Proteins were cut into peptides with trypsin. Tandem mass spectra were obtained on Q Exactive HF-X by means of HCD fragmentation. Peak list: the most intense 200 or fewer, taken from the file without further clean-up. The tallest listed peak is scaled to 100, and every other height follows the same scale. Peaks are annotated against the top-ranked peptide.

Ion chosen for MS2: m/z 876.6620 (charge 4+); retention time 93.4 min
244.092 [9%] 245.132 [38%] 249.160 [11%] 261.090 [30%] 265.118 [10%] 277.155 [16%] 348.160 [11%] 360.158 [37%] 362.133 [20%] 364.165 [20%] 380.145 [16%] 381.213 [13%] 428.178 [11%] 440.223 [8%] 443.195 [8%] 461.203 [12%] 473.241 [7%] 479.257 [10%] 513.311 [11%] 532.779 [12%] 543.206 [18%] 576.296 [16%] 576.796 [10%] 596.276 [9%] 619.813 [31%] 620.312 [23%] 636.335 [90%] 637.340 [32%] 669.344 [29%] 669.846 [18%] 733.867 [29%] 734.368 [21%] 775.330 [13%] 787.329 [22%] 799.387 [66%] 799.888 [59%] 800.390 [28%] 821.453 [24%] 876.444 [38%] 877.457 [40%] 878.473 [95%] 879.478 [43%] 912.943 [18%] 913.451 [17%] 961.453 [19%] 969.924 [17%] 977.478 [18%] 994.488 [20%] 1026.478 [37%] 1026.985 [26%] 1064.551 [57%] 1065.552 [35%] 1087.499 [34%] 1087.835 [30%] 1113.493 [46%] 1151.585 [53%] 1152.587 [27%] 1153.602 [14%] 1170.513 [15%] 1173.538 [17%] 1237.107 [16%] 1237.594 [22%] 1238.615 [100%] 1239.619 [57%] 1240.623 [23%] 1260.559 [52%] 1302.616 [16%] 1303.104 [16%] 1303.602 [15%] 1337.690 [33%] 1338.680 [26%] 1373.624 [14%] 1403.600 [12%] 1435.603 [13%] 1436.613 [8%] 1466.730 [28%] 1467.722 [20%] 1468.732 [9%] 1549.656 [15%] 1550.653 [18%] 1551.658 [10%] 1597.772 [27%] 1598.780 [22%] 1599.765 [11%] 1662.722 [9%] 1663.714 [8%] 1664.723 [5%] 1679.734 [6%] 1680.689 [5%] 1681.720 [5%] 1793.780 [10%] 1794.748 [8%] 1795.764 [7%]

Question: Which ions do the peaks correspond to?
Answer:
- 381.213: y3
- 636.335: y6
- 821.453: y8
- 878.473: y9
- 1064.551: y10
- 532.779: y10^2+
- 1151.585: y11
- 576.296: y11^2+
- 1238.615: y12
- 619.813: y12^2+
- 1337.690: y13
- 669.344: y13^2+
- 1466.730: y14
- 733.867: y14^2+
- 1597.772: y15
- 799.387: y15^2+
- 912.943: y17^2+
- 977.478: y18^2+
- 1302.616: y23^2+
- 245.132: b2
- 360.158: b3
- 461.203: b4
- 787.329: b6
- 1679.734: b13
- 1793.780: b14
- 443.195: b4-H2O
- 1662.722: b13-NH3
- 244.092: int. EN
- 249.160: int. YL-CO
- 261.090: int. ME
- 265.118: int. TY
- 277.155: int. YL
- 362.133: int. DTY-H2O
- 380.145: int. DTY
- 473.241: int. IMEV
- 543.206: int. DTYY
- 576.796: y11^2+ iso1
- 620.312: y12^2+ iso1
- 637.340: y6 iso1
- 669.846: y13^2+ iso1
- 734.368: y14^2+ iso1
- 799.888: y15^2+ iso1
- 800.390: y15^2+ iso2
- 879.478: y9 iso1
- 913.451: y17^2+ iso1
- 1065.552: y10 iso1
- 1152.587: y11 iso1
- 1239.619: y12 iso1
- 1240.623: y12 iso2
- 1467.722: y14 iso1
- 1468.732: y14 iso2
- 1598.780: y15 iso1
- 1663.714: b13-NH3 iso1
- 1664.723: b13-NH3 iso2

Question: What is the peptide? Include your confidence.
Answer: LMDTYYLMKEDFENIMEVSSWGGKPSAFSK [0.99]